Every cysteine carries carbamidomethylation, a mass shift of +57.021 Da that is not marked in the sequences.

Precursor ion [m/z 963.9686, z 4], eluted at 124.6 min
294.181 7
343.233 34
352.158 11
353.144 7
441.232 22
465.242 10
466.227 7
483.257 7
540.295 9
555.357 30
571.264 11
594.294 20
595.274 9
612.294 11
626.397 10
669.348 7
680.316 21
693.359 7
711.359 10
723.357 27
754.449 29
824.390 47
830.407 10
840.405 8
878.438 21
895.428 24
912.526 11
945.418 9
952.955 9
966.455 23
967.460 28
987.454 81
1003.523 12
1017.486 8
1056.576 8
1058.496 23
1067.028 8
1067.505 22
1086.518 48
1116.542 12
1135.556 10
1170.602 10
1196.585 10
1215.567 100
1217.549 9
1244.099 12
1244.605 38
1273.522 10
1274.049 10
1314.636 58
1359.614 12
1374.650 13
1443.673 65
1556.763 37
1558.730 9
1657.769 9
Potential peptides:
* KAAEESEEALTEALTGADMVFITAGM(+15.99)GGGSGTGAAPVIAR (fair, 75%)
* KAAEESEEALTEALTGADM(+15.99)VFITAGMGGGSGTGAAPVIAR (speculative, 15%)
Protein's organism: Streptococcus mutans; Measured neutral mass: 3851.845 Da
Fragment matches, assuming the first: 555.357 (y5); 626.397 (y6); 754.449 (y8); 912.526 (y10); 1056.576 (y12); 1170.602 (y14); 723.357 (y17++); 945.418 (b9); 1058.496 (b10); 1359.614 (b13); 680.316 (b13++); 1067.505 (y23-H2O++); 571.264 (b11-H2O++)
Probable second peptide in the scan: GNPTLEVEVYTESGAFGR, 2+, precursor 963.46. Ions: 483.257 (b5); 594.294 (y6); 612.294 (b6); 824.390 (y8); 840.405 (b8); 987.454 (y9); 1086.518 (y10); 1215.567 (y11); 1314.636 (y12); 1443.673 (y13); 1556.763 (y14)

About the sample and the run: The biological source of the sample is Streptococcus mutans serotype C. Recorded for this sample: material: cytoplasmic membrane; medium: Terleckyj defined medium; genotype: srtA deletion. Protease used: trypsin. Acquired on Q Exactive HF.